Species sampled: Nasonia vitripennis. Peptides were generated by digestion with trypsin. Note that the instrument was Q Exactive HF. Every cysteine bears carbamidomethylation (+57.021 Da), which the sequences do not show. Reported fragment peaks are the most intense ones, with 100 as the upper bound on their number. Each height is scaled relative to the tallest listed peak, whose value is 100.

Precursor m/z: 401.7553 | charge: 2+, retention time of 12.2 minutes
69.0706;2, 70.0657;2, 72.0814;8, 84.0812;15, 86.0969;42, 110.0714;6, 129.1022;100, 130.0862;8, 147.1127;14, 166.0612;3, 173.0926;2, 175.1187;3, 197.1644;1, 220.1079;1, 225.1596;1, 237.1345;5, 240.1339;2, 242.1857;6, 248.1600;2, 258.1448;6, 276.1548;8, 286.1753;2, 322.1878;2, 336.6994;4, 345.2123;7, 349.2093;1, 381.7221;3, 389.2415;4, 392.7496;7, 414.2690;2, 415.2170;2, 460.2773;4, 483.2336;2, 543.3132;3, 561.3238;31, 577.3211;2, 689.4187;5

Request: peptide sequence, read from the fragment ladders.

The precursor ion (m/z 401.7553, charge 2+) has a neutral mass of 801.496 Da.

y fragments, read from the C-terminus, starting with one water and one proton (19.018):
y1 147.1127: +128.0949 = K
y2 276.1548: +129.0421 = E
y3 389.2415: +113.0867 = L/I
y4 460.2773: +71.0358 = A
y5 561.3238: +101.0465 = T
y6 689.4187: +128.0949 = K
Taking the last y ion from MH+ leaves 113.08 = L/I

We read the b series from the N-terminus, starting from a proton (1.007):
b2 242.1857: +241.1784 = perhaps K + L/I (order unknown)
b4 414.2690: +172.0833 = perhaps A + T (order unknown)
MH+ less water exceeds the last b ion by 370.22, corresponding to a gap, not read here

For the matched peptide, IKTAIEK, the calculated mass is 801.496 Da. The mass differences alone cannot distinguish L from I.

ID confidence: high, 99%
Identified fragments:
- 129.1022: y1-18
- 86.0969: imm L/I
- 561.3238: y5
- 84.0812: imm K-17
- 147.1127: y1
- 276.1548: y2
- 130.0862: y1-17
- 345.2123: y6^2
- 392.7496: precursor-18^2
- 242.1857: b2
- 258.1448: y2-18
- 689.4187: y6
- 336.6994: y6-17^2
- 389.2415: y3
- 460.2773: y4
- 543.3132: y5-18
- 286.1753: internal TAI
- 415.2170: internal TAIE
- 414.2690: b4
- 173.0926: internal TA
- 225.1596: b2-17